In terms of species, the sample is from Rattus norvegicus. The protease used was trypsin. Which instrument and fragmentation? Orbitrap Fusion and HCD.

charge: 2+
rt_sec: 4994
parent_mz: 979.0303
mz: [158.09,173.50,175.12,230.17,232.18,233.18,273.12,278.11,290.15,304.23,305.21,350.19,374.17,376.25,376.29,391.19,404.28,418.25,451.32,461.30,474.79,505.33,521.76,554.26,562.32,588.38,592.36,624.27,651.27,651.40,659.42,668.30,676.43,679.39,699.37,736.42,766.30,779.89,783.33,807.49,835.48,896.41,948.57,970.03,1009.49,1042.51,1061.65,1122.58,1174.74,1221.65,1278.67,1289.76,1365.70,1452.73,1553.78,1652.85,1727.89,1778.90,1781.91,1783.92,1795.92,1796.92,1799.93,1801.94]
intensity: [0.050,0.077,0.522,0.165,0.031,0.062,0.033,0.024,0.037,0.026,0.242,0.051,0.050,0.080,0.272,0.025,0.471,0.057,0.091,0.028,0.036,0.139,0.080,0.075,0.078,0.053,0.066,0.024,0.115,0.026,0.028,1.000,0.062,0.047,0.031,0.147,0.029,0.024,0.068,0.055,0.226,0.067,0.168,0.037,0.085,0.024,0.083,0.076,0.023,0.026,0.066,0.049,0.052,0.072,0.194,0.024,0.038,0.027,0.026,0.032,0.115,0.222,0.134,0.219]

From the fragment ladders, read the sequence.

With a charge of 2+, the precursor at m/z 979.0303 amounts to 1956.046 Da as a neutral molecule.

The y ions, taken from the C-terminus, build up from water plus a proton (19.018):
y1 175.12: +156.10 = R
y2 290.15: +115.03 = D
y3 391.19: +101.04 = T
y4 554.26: +163.07 = Y
y5 668.30: +114.04 = N
y6 783.33: +115.03 = D
y7 896.41: +113.08 = L/I
y8 1009.49: +113.08 = L/I
y9 1122.58: +113.09 = L/I
y10 1221.65: +99.07 = V
y11 1278.67: +57.02 = G
y12 1365.70: +87.03 = S
y13 1452.73: +87.03 = S
y14 1553.78: +101.05 = T
What is left from the last y ion to MH+: 403.27 = V with the terminal +304.21

b-ion series, N-terminus onward, starting at 1.007 (a proton):
b1 404.28: +403.27 = V with the terminal +304.21
b2 505.33: +101.05 = T
b3 592.36: +87.03 = S
b4 679.39: +87.03 = S
b5 736.42: +57.03 = G
b6 835.48: +99.06 = V
b7 948.57: +113.09 = L/I
b8 1061.65: +113.08 = L/I
b9 1174.74: +113.09 = L/I
b10 1289.76: +115.02 = D

The peptide in the match is (tmtpro)-VTSSGVLLLDNYTDR, at 1956.049 Da by calculation. Caveat: nothing in these steps tells L from I.

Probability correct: 99%
Peaks accounted for: 175.12 y1 +R, 290.15 y2 +D, 391.19 y3 +T, 554.26 y4 +Y, 668.30 y5 +N, 783.33 y6 +D, 896.41 y7 +L, 1009.49 y8 +L, 1122.58 y9 +L, 1221.65 y10 +V, 1278.67 y11 +G, 1365.70 y12 +S, 1452.73 y13 +S, 1553.78 y14 +T, 404.28 b1 +(tmtpro)-V, 505.33 b2 +T, 592.36 b3 +S, 679.39 b4 +S, 736.42 b5 +G, 835.48 b6 +V, 948.57 b7 +L, 1061.65 b8 +L, 1174.74 b9 +L, 1289.76 b10 +D, 158.09 y1-NH3, 273.12 y2-NH3, 374.17 y3-NH3, 651.27 y5-NH3, 766.30 y6-NH3, 376.29 a1, 651.40 a4, 807.49 a6, 970.03 precursor-H2O++, 278.11 int NY, 305.21 whole tag